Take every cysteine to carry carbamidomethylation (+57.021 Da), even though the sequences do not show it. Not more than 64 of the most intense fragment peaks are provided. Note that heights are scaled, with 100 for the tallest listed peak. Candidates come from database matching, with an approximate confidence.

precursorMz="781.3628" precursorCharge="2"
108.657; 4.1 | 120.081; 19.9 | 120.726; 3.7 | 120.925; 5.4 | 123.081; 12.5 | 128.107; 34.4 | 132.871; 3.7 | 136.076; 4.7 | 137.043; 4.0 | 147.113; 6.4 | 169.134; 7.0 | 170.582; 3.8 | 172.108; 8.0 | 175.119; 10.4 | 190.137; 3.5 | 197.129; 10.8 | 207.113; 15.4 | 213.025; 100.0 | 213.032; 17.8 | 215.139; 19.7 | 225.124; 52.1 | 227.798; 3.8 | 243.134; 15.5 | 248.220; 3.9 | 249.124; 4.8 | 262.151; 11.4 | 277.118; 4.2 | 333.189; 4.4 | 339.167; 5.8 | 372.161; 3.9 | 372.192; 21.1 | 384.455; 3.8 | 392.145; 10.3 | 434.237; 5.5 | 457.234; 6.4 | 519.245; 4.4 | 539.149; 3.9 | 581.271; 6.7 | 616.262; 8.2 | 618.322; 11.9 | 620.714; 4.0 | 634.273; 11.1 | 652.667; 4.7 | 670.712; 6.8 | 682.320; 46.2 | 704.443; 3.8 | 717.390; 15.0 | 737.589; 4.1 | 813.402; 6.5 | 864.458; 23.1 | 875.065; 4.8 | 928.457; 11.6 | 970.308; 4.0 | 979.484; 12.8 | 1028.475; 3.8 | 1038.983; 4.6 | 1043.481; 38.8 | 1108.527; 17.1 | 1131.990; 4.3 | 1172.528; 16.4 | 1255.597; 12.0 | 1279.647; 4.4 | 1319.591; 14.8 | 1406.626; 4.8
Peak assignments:
  120.081 immonium F
  128.107 a1
  175.119 y1
  215.139 a2
  225.124 b2-H2O
  243.134 b2
  249.124 internal FE-CO
  262.151 y2
  277.118 internal FE
  333.189 y3
  372.192 b3-H2O
  392.145 internal FED
  434.237 y4
  519.245 b4
  581.271 y5
  616.262 b5-H2O
  618.322 y6-CH4SO
  634.273 b5
  682.320 y6
  717.390 y7-CH4SO
  864.458 y8-CH4SO
  928.457 y8
  979.484 y9-CH4SO
  1043.481 y9
  1108.527 y10-CH4SO
  1172.528 y10
  1255.597 y11-CH4SO
  1319.591 y11
  1406.626 y12
Suggested sequence: [+42.0106]-LSFEDFVTM[+15.9949]TASR - 0.85
Formula: C68H104N16O24S
Bonds covered: 11 of 12
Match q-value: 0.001
Protein match: Peflin (PEF1, Q9UBV8)
Protein positions: 270-282
Measured neutral mass: 1560.711 Da

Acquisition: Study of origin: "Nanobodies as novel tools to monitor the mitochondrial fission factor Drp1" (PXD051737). The sample is from Homo sapiens. Recorded for this sample: strain: HEK293; material: cell lysate pull-down (bound fraction); extract: nanotrap immunoprecipitation. The enzyme used for digestion was trypsin. Which instrument? Q Exactive HF. Where isotope peaks gave a fragment's charge, it was converted to its singly charged m/z.